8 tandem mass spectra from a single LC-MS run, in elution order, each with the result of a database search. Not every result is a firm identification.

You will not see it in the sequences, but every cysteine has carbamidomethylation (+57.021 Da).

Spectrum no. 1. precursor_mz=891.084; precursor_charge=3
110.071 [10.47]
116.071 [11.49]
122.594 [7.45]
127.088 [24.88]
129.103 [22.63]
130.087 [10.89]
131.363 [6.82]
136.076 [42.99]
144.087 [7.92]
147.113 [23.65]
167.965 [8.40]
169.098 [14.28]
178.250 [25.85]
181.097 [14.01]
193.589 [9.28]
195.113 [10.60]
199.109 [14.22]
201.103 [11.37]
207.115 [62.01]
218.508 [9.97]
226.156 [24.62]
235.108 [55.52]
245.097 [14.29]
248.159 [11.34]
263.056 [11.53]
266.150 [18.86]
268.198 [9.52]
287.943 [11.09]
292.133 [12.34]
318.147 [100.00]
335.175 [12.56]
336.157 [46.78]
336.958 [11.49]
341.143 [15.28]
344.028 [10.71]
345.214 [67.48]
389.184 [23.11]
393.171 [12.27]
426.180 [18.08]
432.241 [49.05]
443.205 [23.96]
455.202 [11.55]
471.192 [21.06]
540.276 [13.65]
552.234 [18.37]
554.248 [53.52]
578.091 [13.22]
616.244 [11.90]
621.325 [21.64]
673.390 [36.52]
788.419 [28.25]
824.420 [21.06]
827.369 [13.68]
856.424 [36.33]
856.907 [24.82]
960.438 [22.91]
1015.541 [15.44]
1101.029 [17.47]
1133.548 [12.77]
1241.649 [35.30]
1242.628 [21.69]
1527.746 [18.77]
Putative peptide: AYTAPPACQPPM(+15.99)EPENLDLQSPTK [0.90]
Cleavages seen: 11 of 23
Order not fixed by the main ion series: A1-Y2, A4-Q9, P10-E13, P14-E15, N16-L17, L19-Q20
Fragment annotation:
- y2-NH3++, 116.071
- y1-H2O, 129.103
- y1-NH3, 130.087
- imm(Y), 136.076
- y1, 147.113
- internal AP, 169.098
- internal PT-H2O, 181.097
- internal PP, 195.113
- internal PT, 199.109
- a2, 207.115
- b2, 235.108
- internal PM(+15.99), 245.097
- y2, 248.159
- internal APP, 266.150
- b3-H2O, 318.147
- b3, 336.157
- y3, 345.214
- b4-H2O, 389.184
- internal PPAC, 426.180
- y4, 432.241
- internal PPM(+15.99)E, 471.192
- y11++, 621.325
- y6, 673.390
- y7, 788.419
- y15-CH4SO++, 824.420
- y15++, 856.424
- b9, 960.438
- y9, 1015.541
- y11, 1241.649

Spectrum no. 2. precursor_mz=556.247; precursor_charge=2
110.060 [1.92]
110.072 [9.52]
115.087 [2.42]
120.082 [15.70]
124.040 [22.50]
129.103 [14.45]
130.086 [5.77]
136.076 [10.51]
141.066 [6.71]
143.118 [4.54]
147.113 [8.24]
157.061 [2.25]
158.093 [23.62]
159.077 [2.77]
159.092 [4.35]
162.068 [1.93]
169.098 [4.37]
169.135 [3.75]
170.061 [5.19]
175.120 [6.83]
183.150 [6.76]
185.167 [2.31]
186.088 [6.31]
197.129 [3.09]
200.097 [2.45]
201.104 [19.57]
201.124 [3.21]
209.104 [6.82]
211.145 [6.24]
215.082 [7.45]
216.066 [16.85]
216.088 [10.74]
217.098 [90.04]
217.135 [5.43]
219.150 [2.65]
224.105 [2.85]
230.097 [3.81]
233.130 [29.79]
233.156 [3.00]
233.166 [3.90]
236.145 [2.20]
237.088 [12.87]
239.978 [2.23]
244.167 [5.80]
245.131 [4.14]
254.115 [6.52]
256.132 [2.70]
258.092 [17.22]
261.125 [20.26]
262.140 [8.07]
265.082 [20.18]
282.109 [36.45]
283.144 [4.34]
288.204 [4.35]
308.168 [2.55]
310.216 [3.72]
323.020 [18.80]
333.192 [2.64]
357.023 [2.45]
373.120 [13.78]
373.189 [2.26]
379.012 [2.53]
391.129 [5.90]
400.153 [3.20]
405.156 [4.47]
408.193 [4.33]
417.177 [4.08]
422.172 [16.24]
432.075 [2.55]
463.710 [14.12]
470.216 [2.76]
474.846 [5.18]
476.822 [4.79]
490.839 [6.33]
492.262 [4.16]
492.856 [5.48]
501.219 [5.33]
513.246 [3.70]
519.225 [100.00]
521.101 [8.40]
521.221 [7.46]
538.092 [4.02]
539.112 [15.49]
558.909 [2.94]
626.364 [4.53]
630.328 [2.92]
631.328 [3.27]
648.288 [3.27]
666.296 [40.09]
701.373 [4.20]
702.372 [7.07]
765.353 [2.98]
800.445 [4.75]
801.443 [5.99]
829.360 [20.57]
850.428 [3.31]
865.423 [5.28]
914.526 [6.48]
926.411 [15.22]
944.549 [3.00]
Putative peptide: NAPYFPCDK [0.99]
Cleavages seen: 7 of 8
Order not fixed by the main ion series: N1-A2
Fragment annotation:
- imm(F), 120.082
- y1-H2O, 129.103
- y1-NH3, 130.086
- imm(Y), 136.076
- y1, 147.113
- a2, 158.093
- b2, 186.088
- y2, 262.140
- b3, 283.144
- internal PCD, 373.120
- internal PYF, 408.193
- y3, 422.172
- y7++, 463.710
- y4-H2O, 501.219
- y4, 519.225
- y5-H2O, 648.288
- y5, 666.296
- y6, 829.360
- y7, 926.411

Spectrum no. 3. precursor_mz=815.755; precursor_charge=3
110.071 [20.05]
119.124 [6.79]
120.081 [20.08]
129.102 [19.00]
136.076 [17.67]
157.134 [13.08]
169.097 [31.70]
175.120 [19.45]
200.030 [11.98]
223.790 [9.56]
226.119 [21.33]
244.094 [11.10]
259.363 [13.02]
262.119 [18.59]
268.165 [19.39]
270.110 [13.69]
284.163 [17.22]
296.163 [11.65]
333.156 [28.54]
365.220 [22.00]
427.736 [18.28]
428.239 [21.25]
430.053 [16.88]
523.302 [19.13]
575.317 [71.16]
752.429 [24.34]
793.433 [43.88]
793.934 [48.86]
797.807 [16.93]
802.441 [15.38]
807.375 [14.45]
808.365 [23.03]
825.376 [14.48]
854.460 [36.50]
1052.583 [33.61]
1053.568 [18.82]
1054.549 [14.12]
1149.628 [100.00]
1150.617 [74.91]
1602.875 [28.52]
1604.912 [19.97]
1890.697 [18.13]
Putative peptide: GTEGSSGPAVPAITAPPTPPHPPGPR [0.60]; or other [0.40]
Fragment annotation:
- imm(H), 110.071
- internal PA, 169.097
- y1, 175.120
- internal GPA, 226.119
- internal PAV, 268.165
- b3-H2O, 270.110
- internal PPT, 296.163
- internal PAVP, 365.220
- y8++, 427.736
- y5, 523.302
- y11++, 575.317
- y16-NH3++, 793.433
- y16-NH3++ isotope, 793.934
- b10-H2O, 825.376
- y8, 854.460
- y10, 1052.583
- y11, 1149.628
- y16, 1602.875

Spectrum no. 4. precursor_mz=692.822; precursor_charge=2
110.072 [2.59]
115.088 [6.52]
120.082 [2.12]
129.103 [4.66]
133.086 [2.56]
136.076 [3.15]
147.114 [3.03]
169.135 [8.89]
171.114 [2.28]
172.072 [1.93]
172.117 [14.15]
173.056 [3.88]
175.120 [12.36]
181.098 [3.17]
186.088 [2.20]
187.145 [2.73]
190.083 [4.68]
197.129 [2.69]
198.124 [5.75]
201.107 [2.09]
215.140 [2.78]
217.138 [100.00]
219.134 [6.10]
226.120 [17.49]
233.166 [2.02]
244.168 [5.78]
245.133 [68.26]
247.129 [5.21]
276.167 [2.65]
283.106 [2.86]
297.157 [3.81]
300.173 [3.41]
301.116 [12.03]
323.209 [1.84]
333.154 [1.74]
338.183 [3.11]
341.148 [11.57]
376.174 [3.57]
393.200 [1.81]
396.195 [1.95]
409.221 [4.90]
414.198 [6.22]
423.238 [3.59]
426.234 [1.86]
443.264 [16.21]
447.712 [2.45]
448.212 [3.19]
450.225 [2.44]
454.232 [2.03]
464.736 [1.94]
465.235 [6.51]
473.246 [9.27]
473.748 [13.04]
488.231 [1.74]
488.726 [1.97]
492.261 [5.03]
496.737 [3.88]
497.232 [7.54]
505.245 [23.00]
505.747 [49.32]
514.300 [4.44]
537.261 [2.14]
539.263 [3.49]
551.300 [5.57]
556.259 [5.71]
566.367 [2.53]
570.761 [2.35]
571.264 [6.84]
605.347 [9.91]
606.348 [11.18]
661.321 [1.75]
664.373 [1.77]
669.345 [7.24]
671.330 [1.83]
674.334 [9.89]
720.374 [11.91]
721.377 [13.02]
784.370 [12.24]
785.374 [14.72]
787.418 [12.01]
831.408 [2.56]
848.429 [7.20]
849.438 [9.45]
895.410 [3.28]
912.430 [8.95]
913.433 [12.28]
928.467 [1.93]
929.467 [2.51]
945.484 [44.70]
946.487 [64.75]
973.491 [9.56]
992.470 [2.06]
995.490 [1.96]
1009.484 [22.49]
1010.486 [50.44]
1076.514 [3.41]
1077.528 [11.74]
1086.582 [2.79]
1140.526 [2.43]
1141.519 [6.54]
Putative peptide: MLMPQDIM(+15.99)AYR [0.99]
Cleavages seen: 9 of 10
Order not fixed by the main ion series: M1-L2
Fragment annotation:
- imm(Y), 136.076
- y1, 175.120
- a2, 217.138
- b2, 245.133
- y2, 338.183
- internal PQD, 341.148
- b3, 376.174
- y3, 409.221
- y7-H2O++, 447.712
- internal PQDI, 454.232
- y8-CH4SO++, 473.246
- y4-CH4SO, 492.261
- y8-NH3++, 496.737
- y8++, 505.245
- y4, 556.259
- y9++, 570.761
- y5-CH4SO, 605.347
- y5, 669.345
- y6-CH4SO, 720.374
- y6, 784.370
- y7-CH4SO, 848.429
- y7-NH3, 895.410
- y7, 912.430
- y8-CH4SO, 945.484
- y8, 1009.484
- y9, 1140.526

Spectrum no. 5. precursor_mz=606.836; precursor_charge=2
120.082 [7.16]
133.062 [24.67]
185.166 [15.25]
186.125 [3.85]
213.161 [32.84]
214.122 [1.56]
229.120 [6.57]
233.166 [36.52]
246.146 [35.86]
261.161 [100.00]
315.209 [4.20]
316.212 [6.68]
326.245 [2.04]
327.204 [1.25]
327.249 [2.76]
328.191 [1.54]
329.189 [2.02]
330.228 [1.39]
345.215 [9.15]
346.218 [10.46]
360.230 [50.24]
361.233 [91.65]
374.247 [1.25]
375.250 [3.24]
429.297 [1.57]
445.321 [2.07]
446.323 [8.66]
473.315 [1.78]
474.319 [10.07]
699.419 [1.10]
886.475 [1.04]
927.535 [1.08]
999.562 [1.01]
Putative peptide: NVLAASSIYFK [0.90]
Cleavages seen: 3 of 10
Order not fixed by the main ion series: N1-V2, A4-S6, S7-K11
Fragment annotation:
- imm(F), 120.082
- a2, 186.125
- b2, 214.122
- b3, 327.204
- y5++, 329.189
- y8, 886.475
- y9, 999.562

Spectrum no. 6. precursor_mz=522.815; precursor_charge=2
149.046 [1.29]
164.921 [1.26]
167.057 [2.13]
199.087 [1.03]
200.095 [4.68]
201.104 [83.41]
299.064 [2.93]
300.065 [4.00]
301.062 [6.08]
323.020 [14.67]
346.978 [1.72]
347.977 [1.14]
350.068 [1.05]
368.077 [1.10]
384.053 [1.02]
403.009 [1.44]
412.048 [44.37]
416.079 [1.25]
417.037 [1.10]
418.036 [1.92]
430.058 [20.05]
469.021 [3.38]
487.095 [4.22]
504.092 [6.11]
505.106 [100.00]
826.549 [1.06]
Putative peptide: AM(+15.99)IAGLALLR [0.60]; or other [0.40]
Fragment annotation:
- y8, 826.549

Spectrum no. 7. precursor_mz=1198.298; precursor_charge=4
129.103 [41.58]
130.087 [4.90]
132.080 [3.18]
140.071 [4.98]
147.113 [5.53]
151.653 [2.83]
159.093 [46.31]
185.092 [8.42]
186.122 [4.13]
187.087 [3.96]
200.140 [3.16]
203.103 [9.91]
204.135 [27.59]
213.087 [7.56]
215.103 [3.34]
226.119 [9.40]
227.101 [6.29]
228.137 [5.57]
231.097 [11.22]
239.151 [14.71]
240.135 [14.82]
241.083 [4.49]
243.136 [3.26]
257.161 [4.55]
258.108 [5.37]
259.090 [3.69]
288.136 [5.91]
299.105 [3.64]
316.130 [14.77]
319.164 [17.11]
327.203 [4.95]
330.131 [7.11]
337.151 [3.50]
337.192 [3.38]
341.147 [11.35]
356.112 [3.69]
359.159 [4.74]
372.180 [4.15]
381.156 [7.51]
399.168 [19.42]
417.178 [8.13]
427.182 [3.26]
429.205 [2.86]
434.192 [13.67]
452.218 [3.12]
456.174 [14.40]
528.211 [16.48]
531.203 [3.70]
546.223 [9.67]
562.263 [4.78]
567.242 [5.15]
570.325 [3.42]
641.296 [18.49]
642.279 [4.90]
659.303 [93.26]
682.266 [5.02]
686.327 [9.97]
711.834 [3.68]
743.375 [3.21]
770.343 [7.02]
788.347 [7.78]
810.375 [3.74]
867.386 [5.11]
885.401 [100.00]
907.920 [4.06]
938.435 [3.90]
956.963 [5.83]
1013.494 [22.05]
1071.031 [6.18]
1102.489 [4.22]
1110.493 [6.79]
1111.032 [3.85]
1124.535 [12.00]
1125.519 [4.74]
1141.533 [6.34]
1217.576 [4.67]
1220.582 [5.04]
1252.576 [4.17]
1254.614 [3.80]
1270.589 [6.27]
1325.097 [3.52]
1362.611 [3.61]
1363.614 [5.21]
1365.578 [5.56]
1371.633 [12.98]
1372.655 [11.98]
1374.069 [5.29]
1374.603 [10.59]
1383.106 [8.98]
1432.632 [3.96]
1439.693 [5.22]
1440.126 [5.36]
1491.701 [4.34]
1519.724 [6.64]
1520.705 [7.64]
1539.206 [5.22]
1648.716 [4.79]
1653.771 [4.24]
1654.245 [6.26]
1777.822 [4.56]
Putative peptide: ETWELEEFREGIEEEDQEEDKNIVVDDITEQKPEPQDDGK [0.90]
Cleavages seen: 19 of 39
Order not fixed by the main ion series: E1-T2, E7-R9, E10-I12, E15-N22, V24-I28, P33-Q36
Fragment annotation:
- y1-H2O, 129.103
- y1-NH3, 130.087
- y1, 147.113
- imm(W), 159.093
- internal NI-CO, 200.140
- a2, 203.103
- y2, 204.135
- b2-H2O, 213.087
- internal VD, 215.103
- internal PQ, 226.119
- internal PE, 227.101
- internal NI, 228.137
- b2, 231.097
- internal EL, 243.136
- internal QK, 257.161
- internal QE, 258.108
- internal TW, 288.136
- internal WE, 316.130
- y3, 319.164
- internal NIV, 327.203
- internal VDD, 330.131
- internal PQD, 341.147
- internal TEQ, 359.159
- internal ELE, 372.180
- b3-H2O, 399.168
- b3, 417.178
- y4, 434.192
- internal PEPQ, 452.218
- internal PQDD, 456.174
- b4-H2O, 528.211
- b4, 546.223
- y10-H2O++, 562.263
- internal PEPQD, 567.242
- b5-H2O, 641.296
- y6-NH3, 642.279
- b5, 659.303
- internal PEPQDD, 682.266
- y12++, 686.327
- b6-H2O, 770.343
- b6, 788.347
- y8-H2O, 867.386
- y8, 885.401
- y17++, 956.963
- y9, 1013.494
- y10-NH3, 1124.535
- y10, 1141.533
- b9, 1220.582
- y11-H2O, 1252.576
- y11, 1270.589
- y12, 1371.633
- b22-H2O++, 1374.069
- b22-NH3++, 1374.603
- b22++, 1383.106
- b12, 1519.724
- y38+++, 1520.705
- b14, 1777.822

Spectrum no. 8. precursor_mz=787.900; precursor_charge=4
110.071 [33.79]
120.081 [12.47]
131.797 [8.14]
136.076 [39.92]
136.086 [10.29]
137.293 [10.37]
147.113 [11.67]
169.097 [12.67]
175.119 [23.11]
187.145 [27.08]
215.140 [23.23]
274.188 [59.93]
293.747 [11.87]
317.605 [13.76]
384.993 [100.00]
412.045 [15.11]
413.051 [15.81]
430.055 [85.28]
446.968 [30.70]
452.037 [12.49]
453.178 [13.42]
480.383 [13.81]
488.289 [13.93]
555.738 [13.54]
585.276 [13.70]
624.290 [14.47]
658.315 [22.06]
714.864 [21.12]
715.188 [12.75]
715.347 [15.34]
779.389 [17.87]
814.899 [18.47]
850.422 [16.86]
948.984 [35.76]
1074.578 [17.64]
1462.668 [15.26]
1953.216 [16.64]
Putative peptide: SRDQHWYITQLEAAQTSYIQQINNLK [0.90]
Cleavages seen: 8 of 25
Order not fixed by the main ion series: S1-H5, W6-Q10, Q15-I22, N23-L25
Fragment annotation:
- imm(H), 110.071
- imm(Y), 136.076
- y1, 147.113
- y4, 488.289
- b9-H2O++, 585.276
- b5, 624.290
- b10++, 658.315
- b11++, 714.864
- b12++, 779.389
- b13++, 814.899
- b14++, 850.422

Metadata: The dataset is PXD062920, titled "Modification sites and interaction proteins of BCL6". The sample derives from Homo sapiens. Sample conditions: material: BCL6 immunocomplex gel band; extract: BCL6 immunoprecipitation, in-gel trypsin digest; treatment: bait: BCL6. Peptides were produced with trypsin as the protease. For these measurements the instrument was Orbitrap Fusion Lumos and fragmentation was done by HCD.